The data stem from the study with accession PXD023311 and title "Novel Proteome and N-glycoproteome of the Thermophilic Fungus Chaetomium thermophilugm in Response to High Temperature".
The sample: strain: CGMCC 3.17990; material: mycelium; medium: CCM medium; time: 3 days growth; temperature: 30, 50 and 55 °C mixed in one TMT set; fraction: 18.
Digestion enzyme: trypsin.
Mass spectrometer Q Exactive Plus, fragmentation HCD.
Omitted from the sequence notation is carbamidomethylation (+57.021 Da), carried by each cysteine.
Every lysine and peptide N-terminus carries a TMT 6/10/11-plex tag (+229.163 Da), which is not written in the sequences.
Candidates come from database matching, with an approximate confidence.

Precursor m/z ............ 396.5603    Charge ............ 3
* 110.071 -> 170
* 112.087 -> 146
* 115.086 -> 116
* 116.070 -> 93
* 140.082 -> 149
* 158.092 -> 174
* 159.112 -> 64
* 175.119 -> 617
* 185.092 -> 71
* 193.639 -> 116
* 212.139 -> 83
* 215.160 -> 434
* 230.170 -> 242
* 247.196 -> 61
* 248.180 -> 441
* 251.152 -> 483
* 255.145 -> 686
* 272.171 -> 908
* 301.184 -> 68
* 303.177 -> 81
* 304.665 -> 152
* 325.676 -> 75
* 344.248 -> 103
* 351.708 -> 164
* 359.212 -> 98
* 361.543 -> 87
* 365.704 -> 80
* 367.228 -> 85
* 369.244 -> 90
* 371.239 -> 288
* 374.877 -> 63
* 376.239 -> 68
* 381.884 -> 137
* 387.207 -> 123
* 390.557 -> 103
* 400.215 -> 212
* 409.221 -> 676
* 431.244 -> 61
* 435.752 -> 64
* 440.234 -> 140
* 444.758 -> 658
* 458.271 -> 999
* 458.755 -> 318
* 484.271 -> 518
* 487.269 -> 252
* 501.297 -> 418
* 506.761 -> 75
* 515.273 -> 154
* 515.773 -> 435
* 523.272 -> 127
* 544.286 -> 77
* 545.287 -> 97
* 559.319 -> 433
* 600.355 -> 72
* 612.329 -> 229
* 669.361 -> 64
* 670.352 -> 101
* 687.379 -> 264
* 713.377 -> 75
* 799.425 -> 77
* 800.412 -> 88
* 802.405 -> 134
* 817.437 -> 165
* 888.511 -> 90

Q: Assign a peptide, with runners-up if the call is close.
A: RDQTSVPR (confidence 99%)

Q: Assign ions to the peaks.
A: imm R-NH3 112.09, y1-NH3 158.09, y1 175.12, b1++ 193.64, intact tag 230.17, b2++ 251.15, y2-NH3 255.15, y2 272.17, b4++ 365.70, y3 371.24, precursor-H2O+++ 390.56, b5-H2O++ 400.22, b5++ 409.22, y4 458.27, b6++ 458.76, b2-NH3 484.27, b2 501.30, y5 559.32, b3-NH3 612.33, y6-H2O 669.36, y6-NH3 670.35, y6 687.38, b4-NH3 713.38, b5-H2O 799.43, b5-NH3 800.41, y7 802.41, b5 817.44